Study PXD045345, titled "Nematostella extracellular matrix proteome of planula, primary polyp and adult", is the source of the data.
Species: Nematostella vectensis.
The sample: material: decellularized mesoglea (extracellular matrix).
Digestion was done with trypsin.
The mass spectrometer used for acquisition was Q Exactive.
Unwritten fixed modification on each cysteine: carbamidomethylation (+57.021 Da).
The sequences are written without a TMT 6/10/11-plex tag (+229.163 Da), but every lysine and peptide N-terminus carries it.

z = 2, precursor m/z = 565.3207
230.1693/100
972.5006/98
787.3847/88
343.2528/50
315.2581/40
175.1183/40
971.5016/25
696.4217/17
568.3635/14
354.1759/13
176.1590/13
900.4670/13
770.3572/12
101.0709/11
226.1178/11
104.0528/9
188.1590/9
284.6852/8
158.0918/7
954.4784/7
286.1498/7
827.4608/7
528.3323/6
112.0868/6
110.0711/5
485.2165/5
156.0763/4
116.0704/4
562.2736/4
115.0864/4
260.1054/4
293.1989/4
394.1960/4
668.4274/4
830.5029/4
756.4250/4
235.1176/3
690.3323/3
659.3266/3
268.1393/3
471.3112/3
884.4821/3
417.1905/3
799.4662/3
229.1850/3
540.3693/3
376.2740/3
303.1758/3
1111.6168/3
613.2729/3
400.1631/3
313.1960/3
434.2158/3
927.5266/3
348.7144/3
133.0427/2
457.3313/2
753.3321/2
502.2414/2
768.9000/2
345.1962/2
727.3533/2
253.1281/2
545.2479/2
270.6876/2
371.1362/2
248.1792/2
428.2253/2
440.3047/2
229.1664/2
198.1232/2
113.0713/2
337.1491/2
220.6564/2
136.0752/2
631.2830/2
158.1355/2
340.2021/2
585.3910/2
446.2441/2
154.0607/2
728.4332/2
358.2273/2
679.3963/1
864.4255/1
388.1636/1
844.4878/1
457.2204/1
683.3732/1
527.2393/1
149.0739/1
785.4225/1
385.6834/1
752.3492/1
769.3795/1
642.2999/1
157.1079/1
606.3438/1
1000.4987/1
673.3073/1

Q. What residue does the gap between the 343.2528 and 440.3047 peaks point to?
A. Observed difference: 97.0519. Matching residue: proline (P). Residue mass: 97.0528.

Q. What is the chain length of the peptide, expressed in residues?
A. 7 residues in total.

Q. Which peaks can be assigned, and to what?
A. 101.0709 = immonium Q, 104.0528 = immonium M, 112.0868 = immonium R-NH3, 157.1079 = y(1)-H2O, 158.0918 = y(1)-NH3, 175.1183 = y(1), 198.1232 = int. PQ-CO, 226.1178 = int. PQ, 230.1693 = whole tag, 260.1054 = int. QM, 286.1498 = y(2)-NH3, 303.1758 = y(2), 315.2581 = a(1), 343.2528 = b(1), 354.1759 = int. PQQ, 385.6834 = y(6)-NH3^2, 388.1636 = int. QQM, 394.1960 = y(6)^2, 417.1905 = y(3)-NH3, 434.2158 = y(3), 440.3047 = b(2), 485.2165 = int. PQQM, 540.3693 = a(3), 545.2479 = y(4)-NH3, 562.2736 = y(4), 568.3635 = b(3), 613.2729 = int. PQQMQ, 668.4274 = a(4), 673.3073 = y(5)-NH3, 679.3963 = b(4)-NH3, 690.3323 = y(5), 696.4217 = b(4), 770.3572 = y(6)-NH3, 787.3847 = y(6), 799.4662 = a(5), 827.4608 = b(5)

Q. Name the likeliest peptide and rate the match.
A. LPQQMQR, confident, 99%

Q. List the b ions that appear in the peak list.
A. b1, b2, b3, b4 and b5.

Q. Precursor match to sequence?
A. The error is -0.7 ppm, given a calculated m/z of 565.3211.

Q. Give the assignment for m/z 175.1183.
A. The signal at m/z 175.1183 corresponds to y(1), namely the last residue (R), charge 1+.